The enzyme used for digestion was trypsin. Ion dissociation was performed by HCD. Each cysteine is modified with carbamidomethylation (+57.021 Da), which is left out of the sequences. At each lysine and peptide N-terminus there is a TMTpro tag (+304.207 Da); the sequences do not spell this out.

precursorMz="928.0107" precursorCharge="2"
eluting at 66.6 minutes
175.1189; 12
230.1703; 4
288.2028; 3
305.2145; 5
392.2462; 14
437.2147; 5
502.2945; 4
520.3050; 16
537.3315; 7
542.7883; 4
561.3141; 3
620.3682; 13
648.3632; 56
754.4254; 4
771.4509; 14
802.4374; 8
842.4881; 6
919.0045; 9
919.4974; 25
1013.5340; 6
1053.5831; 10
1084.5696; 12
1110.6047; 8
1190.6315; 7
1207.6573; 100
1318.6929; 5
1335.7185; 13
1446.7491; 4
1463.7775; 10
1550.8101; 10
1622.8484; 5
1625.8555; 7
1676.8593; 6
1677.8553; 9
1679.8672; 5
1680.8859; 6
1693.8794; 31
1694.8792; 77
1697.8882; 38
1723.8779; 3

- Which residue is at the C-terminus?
  Arginine (R).

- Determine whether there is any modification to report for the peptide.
  No reportable modification.

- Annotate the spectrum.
  y11+ = 1207.6573; b3+ = 648.3632; precursor-NH3++ = 919.4974; b2+ = 520.3050; y6+ = 771.4509; b1+ = 392.2462; y12+ = 1335.7185; a3+ = 620.3682; b8+ = 1084.5696; y1+ = 175.1189; y13+ = 1463.7775; y9+ = 1053.5831; precursor-H2O++ = 919.0045; y10+ = 1110.6047; b5+ = 802.4374; y11-NH3+ = 1190.6315; y7+ = 842.4881; b7+ = 1013.5340; intact tag = 305.2145; int. PGPNA = 437.2147; y12-NH3+ = 1318.6929; y13-NH3+ = 1446.7491; b2-H2O+ = 502.2945; y6-NH3+ = 754.4254; y4+ = 561.3141; y2+ = 288.2028

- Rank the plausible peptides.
  SQQPGPNAPLSWIR (99%)

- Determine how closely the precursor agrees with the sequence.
  The theoretical value, m/z 928.0109, yields a relative error of -0.2 ppm.

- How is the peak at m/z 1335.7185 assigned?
  The ion y12+ accounts for m/z 1335.7185: the last 12 residues (QPGPNAPLSWIR), charge 1+.

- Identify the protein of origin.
  Chitinase domain-containing protein 1 (Chid1, Q922Q9), residues 266 to 279.

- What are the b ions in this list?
  b1, b2, b3, b5, b7 and b8.